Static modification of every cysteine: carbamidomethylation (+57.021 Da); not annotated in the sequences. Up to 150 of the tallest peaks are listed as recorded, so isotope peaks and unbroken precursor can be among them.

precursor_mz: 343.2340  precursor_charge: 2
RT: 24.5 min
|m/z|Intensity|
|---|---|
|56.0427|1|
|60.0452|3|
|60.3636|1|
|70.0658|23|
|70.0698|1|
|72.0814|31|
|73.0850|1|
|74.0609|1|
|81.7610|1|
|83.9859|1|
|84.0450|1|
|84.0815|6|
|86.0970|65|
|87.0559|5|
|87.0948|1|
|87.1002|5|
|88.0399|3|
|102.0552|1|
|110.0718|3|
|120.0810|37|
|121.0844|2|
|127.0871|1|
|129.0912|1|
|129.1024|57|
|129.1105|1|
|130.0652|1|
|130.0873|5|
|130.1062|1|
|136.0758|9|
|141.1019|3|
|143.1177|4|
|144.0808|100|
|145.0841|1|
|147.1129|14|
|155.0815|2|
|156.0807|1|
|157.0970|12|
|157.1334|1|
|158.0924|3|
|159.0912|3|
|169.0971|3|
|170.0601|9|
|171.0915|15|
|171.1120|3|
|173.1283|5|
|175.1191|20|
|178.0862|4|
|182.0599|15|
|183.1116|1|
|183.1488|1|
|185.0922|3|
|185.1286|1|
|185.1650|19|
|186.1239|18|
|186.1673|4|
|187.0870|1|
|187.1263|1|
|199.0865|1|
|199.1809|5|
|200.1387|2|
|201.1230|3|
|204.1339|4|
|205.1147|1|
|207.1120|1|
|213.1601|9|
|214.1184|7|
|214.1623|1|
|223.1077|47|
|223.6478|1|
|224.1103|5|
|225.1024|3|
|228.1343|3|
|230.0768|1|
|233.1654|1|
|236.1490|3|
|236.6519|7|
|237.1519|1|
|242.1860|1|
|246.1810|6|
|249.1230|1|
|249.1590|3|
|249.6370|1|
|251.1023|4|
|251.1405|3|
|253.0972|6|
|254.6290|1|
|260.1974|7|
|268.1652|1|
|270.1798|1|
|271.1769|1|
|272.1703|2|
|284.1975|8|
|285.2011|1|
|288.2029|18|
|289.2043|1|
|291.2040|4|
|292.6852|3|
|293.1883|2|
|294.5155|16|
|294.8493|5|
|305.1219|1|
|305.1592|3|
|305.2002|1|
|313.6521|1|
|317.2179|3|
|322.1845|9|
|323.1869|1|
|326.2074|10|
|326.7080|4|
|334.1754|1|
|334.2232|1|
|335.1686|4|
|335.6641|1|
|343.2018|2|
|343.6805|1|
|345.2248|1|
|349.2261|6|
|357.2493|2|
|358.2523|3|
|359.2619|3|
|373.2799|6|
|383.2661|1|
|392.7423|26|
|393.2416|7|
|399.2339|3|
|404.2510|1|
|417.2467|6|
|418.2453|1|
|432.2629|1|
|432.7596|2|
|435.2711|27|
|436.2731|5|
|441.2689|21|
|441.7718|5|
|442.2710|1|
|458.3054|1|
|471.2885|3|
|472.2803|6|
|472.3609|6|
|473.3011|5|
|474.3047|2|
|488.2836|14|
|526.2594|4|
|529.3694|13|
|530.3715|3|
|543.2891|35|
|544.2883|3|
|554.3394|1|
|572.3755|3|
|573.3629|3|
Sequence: IVGVLGK
Confidence in the match: fair
Observed mass: 684.453 Da
Fragment matches:
147.1129,y1
204.1339,y2
317.2179,y3
572.3755,y6
213.1601,b2
270.1798,b3
129.1024,y1-H2O
130.0873,y1-NH3
186.1239,y2-H2O
185.1650,a2
242.1860,a3
72.0814,imm V
84.0815,imm K-NH3
86.0970,imm L/I
73.0850,imm V isotope
87.1002,imm L/I isotope
186.1673,a2 isotope
187.1263,y2-H2O isotope
214.1623,b2 isotope

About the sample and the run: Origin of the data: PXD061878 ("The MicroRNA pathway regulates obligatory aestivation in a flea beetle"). This one is from Psylliodes chrysocephalus. Recorded for this sample: material: whole body, adult females (pool of 4). For digestion, trypsin was used. Tandem mass spectra were obtained on Q Exactive by means of HCD fragmentation.